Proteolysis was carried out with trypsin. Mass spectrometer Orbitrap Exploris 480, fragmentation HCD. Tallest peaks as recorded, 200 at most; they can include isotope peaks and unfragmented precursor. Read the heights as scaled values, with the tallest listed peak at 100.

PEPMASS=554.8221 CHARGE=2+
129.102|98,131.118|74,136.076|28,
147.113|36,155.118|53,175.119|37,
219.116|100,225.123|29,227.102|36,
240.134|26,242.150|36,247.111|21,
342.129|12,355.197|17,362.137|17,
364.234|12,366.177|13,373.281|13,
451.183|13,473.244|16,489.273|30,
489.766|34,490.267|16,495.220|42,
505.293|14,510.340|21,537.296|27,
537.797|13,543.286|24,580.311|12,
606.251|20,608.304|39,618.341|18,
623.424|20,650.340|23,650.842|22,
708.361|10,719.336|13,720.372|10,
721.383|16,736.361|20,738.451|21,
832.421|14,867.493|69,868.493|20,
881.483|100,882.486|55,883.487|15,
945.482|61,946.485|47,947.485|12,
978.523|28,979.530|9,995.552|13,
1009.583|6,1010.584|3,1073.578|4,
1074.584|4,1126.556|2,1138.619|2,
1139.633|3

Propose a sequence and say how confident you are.
#1 LQEDLHILK (99%)

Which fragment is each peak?
mz,ion
129.102,y1-H2O
867.493,y7
495.220,int(EDLH)
242.150,b2
147.113,y1
489.766,y8-NH3++
489.273,y8-H2O++
225.123,b2-NH3
978.523,y8-NH3
738.451,y6
510.340,y4
868.493,y7 M+1
736.361,b6
623.424,y5
490.267,y8-NH3++ M+1
832.421,b7-NH3
366.177,int(DLH)
373.281,y3
719.336,b6-NH3
995.552,y8
364.234,int(LHI)
979.530,y8-NH3 M+1

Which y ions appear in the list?
y1, y3, y4, y5, y6, y7 and y8.

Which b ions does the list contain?
b2 and b6.

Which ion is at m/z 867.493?
You are looking at y7 at m/z 867.493, which corresponds to the last 7 residues (EDLHILK), charge 1+.